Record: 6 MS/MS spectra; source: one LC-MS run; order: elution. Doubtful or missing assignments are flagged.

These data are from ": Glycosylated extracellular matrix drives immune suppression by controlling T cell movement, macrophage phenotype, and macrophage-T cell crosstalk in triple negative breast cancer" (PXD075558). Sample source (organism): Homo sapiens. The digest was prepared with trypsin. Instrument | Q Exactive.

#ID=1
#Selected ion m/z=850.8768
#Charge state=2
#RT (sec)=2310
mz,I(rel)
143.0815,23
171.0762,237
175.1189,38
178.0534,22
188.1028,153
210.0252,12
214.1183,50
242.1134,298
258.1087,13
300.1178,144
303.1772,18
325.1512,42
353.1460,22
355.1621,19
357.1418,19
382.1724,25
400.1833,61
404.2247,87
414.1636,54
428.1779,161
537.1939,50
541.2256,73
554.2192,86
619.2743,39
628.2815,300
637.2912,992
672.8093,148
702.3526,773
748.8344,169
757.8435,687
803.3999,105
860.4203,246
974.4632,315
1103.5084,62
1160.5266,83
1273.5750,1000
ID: GEP[+15.9949]GAP[+15.9949]GENGTP[+15.9949]GQTGAR
Conf.: 75%
Alternative assignments: something else 25%
Fragment matches: 143.0815: internal P[+15.9949]G-CO, 171.0762: internal P[+15.9949]G, 175.1189: y1+, 242.1134: internal P[+15.9949]GA, 300.1178: b3+, 303.1772: y3+, 355.1621: internal P[+15.9949]GAP[+15.9949], 357.1418: b4+, 400.1833: a5+, 404.2247: y4+, 414.1636: internal P[+15.9949]GEN, 428.1779: b5+, 541.2256: b6+, 628.2815: y13-H2O++, 637.2912: y13++, 672.8093: y14++, 702.3526: y7+, 748.8344: y16-H2O++, 757.8435: y16++, 803.3999: y8+, 860.4203: y9+, 974.4632: y10+, 1103.5084: y11+, 1160.5266: y12+, 1273.5750: y13+

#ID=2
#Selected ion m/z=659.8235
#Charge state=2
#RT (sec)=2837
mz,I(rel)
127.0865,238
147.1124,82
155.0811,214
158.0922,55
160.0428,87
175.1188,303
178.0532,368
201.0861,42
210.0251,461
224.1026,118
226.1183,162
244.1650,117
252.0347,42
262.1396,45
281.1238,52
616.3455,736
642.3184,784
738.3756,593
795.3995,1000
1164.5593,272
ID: GPSGPQGP[+15.9949]GGPP[+15.9949]GPK
Conf.: 35%
Alternative assignments: something else 65%
Fragment matches: 127.0865: a2+, 147.1124: y1+, 155.0811: b2+, 224.1026: b3-H2O+, 226.1183: internal PQ, 244.1650: y2+, 281.1238: b4-H2O+, 738.3756: y8+, 795.3995: y9+, 1164.5593: y13+

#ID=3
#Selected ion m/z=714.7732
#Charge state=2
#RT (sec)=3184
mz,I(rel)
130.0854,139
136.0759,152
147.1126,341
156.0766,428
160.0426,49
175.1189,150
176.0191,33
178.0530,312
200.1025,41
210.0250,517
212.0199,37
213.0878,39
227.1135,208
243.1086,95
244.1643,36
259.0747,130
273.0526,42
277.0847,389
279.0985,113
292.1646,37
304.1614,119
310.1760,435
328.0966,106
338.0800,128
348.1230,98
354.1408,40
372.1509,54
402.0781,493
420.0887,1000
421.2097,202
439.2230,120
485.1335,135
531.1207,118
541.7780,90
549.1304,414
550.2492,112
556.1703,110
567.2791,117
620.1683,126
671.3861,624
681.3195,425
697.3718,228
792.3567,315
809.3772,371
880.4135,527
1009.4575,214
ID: C[+39.9949]EM[+15.9949]EAQNQEYK
Conf.: 75%
Alternative assignments: something else 25%
Fragment matches: 130.0854: y1-NH3+, 136.0759: immonium Y, 147.1126: y1+, 200.1025: internal AQ, 243.1086: internal QN, 259.0747: internal EM[+15.9949]-H2O, 273.0526: b2+, 277.0847: internal EM[+15.9949], 292.1646: y2-H2O+, 310.1760: y2+, 348.1230: internal M[+15.9949]EA, 354.1408: internal NQE-H2O, 372.1509: internal NQE, 402.0781: b3-H2O+, 420.0887: b3+, 421.2097: y3-H2O+, 439.2230: y3+, 485.1335: b4-CH4SO+, 531.1207: b4-H2O+, 549.1304: b4+, 550.2492: y4-NH3+, 556.1703: b5-CH4SO+, 567.2791: y4+, 620.1683: b5+, 681.3195: y5+, 792.3567: y6-NH3+, 809.3772: y6+, 880.4135: y7+, 1009.4575: y8+

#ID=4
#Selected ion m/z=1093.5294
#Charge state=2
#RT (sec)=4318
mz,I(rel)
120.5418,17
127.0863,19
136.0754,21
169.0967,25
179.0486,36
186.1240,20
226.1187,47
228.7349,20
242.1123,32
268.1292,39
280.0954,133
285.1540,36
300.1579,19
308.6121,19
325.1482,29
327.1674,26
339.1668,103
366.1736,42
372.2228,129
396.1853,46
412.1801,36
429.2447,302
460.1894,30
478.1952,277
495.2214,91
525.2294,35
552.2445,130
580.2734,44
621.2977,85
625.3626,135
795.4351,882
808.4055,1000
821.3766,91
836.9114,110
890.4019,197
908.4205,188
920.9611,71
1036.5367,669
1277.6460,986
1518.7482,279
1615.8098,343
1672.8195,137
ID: not identified

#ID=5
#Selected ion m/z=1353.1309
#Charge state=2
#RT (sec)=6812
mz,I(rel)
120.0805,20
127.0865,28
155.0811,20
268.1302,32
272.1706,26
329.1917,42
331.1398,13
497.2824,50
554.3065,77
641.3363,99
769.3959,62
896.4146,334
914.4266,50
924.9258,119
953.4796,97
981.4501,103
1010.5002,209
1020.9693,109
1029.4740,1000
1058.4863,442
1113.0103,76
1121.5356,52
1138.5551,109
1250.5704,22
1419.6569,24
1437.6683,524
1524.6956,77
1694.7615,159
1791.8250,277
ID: GFSGLQGPP[+15.9949]GPP[+15.9949]GSP[+15.9949]GEQGPSGASGPAGPR
Conf.: 75%
Alternative assignments: something else 25%
Fragment matches: 120.0805: immonium F, 127.0865: internal GP-CO, 155.0811: internal GP, 268.1302: internal GPP[+15.9949], 272.1706: y2+, 329.1917: y3+, 331.1398: b4-H2O+, 497.2824: y5+, 554.3065: y6+, 641.3363: y7+, 769.3959: y9+, 896.4146: y20++, 914.4266: b10+, 924.9258: y21++, 953.4796: y11+, 981.4501: y22++, 1010.5002: y12+, 1020.9693: y23-H2O++, 1058.4863: y24++, 1121.5356: y13-NH3+, 1138.5551: y13+, 1250.5704: b14-H2O+, 1419.6569: y16-H2O+, 1437.6683: y16+, 1524.6956: y17+, 1694.7615: y19+, 1791.8250: y20+

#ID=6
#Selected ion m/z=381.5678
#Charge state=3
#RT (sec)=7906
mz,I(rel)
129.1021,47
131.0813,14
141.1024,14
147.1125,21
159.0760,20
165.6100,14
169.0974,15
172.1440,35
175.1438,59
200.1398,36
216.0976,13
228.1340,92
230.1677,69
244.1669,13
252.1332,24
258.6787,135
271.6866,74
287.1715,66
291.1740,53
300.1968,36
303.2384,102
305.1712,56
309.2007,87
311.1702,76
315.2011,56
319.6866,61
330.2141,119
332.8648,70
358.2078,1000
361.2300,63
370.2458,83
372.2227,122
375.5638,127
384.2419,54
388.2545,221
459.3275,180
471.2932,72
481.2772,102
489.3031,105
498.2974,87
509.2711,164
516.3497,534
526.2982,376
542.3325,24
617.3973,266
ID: no peptide assigned